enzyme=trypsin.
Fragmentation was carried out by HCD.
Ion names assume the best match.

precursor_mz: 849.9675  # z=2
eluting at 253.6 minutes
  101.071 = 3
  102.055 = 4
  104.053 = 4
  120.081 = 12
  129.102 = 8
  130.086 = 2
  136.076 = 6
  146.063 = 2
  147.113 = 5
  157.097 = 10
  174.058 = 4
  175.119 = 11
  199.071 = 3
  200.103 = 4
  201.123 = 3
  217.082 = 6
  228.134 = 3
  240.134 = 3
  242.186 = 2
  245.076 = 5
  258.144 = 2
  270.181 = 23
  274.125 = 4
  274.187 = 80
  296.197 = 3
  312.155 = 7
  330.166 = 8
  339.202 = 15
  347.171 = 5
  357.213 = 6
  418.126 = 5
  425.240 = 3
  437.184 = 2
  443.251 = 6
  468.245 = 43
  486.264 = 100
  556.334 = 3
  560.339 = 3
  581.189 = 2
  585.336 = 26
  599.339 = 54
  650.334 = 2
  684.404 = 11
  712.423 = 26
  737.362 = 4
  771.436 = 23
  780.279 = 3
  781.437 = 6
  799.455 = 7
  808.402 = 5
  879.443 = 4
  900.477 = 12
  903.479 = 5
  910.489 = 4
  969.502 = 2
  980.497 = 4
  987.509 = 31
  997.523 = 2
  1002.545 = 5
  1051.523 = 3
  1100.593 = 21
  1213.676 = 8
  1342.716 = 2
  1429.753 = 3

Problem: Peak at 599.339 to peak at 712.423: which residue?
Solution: gap=113.084; residue=leucine or isoleucine (L/I); residue mass=113.084

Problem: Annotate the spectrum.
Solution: y1 +R 175.119 | y2 +V 274.187 | y5 +VPD 585.336 | y6 +V 684.404 | y7 +S 771.436 | y8 +E 900.477 | y9 +S 987.509 | y10 +L 1100.593 | y12 +EI 1342.716 | y13 +S 1429.753 | b1 +(+43.01)-L 157.097 | b2 +I 270.181 | b3 +S 357.213 | b5 +EI 599.339 | b6 +L 712.423 | b7 +S 799.455 | b11 1213.676 | y9-H2O 969.502 | b3-H2O 339.202 | b4-H2O 468.245 | b7-H2O 781.437 | b8-H2O 910.489 | b9-H2O 997.523 | a1 129.102 | a2 242.186 | internal-SE-H2O 199.071 | internal-IS 201.123 | internal-SE 217.082 | internal-VVP 296.197 | internal-VPD 312.155 | internal-ISE 330.166 | internal-ISEI 443.251 | immonium E 102.055

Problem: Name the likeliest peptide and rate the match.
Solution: {"(+43.01)-LISEILSESVVPDVR": "99%"}

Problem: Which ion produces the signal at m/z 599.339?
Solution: mz=599.339; ion=b5; description=the first 5 residues (LISEI), charge 1+

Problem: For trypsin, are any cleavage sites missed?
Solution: No site was missed.

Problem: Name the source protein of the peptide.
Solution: SWI/SNF-related matrix-associated actin-dependent regulator of chromatin subfamily E member 1 (SMARCE1, Q969G3), residues 202 to 216.